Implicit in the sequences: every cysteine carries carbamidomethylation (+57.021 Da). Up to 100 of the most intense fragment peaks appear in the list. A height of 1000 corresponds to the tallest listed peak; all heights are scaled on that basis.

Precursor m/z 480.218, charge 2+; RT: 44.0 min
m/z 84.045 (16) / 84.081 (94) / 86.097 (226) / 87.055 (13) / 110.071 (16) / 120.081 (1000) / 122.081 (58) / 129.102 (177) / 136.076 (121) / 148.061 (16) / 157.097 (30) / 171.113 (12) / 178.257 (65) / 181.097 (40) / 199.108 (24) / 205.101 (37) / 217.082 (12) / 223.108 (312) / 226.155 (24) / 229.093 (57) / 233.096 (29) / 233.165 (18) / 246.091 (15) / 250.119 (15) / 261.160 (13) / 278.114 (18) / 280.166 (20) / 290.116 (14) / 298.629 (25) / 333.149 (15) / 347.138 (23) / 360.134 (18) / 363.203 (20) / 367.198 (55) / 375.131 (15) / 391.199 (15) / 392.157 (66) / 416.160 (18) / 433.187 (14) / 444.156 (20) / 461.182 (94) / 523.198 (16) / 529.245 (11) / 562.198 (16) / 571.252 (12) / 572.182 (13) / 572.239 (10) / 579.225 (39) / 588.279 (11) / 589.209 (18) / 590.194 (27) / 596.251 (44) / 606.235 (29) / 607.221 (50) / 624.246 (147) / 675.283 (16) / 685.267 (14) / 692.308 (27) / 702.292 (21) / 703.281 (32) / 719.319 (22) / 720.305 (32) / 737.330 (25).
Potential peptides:
* TMNNYLFG (firm)
Modified residues: none
Molecular formula: C43H62N10O13S
Backbone bonds with an ion: 5 of 7
Termini: one end was not made by the enzyme
Order not fixed by the main ion series: T1-M2, F7-G8
Identified fragments: immonium L/I at 86.097, immonium N at 87.055, immonium F at 120.081, immonium Y at 136.076, a2 at 205.101, y2 at 223.108, internal NN at 229.093, b2 at 233.096, internal LF-CO at 233.165, internal MN at 246.091, internal NY-CO at 250.119, internal LF at 261.160, internal NY at 278.114, b3 at 347.138, internal MNN at 360.134, internal NYL at 391.199, internal NNY at 392.157, a4 at 433.187, b4-NH3 at 444.156, b4 at 461.182, internal MNNY at 523.198, a5 at 596.251, b5-H2O at 606.235, b5-NH3 at 607.221, b5 at 624.246, b6-H2O at 719.319, b6-NH3 at 720.305, b6 at 737.330

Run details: Material from Homo sapiens was analysed. The sample: material: cell lysate affinity pull-down; extract: anti-HA pull-down. Digestion protease: Glu-C. Spectra were acquired by HCD fragmentation; the instrument was Orbitrap Fusion Lumos.